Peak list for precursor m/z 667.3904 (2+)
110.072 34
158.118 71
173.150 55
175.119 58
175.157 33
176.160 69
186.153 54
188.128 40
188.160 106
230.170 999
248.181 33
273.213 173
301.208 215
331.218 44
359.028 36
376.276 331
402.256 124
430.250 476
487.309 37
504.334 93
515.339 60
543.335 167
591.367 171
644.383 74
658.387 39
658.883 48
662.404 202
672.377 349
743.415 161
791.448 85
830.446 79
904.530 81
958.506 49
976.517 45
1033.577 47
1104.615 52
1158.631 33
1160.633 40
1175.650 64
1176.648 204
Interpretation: [+229.1629]-AELEASQK[+229.1629] [near certain]
Modified residues: a TMT 6/10/11-plex tag on the N-terminus and a TMT 6/10/11-plex tag on K8 | Formula: C52[13C]8H102N12[15N]2O19 | Monoisotopic mass: 1332.7655 Da | Share of listed intensity explained: 79% | Backbone bonds with an ion: 7 of 7 | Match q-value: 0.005 | Peptide ends: one end was not made by the enzyme | Stretches of unproven order: none
Fragment matches:
y1: 376.276
y2: 504.334
y3: 591.367
y4: 662.404
y5: 791.448
y6: 904.530
y7: 1033.577
b1: 301.208
b2: 430.250
b3: 543.335
b4: 672.377
b5: 743.415
b6: 830.446
b7: 958.506
y2-NH3: 487.309
a1: 273.213
a2: 402.256
a3: 515.339
a4: 644.383
parent-H2O 2+: 658.387
parent-NH3 2+: 658.883
cleaved tag: 230.170

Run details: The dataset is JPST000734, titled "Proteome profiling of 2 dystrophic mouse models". The sample analysed here came from Mus musculus. Recorded for this sample: strain: C57BL/6 background; material: tibialis anterior muscle; health: mixed: healthy and Duchenne muscular dystrophy models; multiplexed genotypes: wild type, mdx, mdx52 (3 mice each); fraction: IEF fraction 47. Digestion: trypsin. Instrument used: Q Exactive. Fragmentation used: HCD.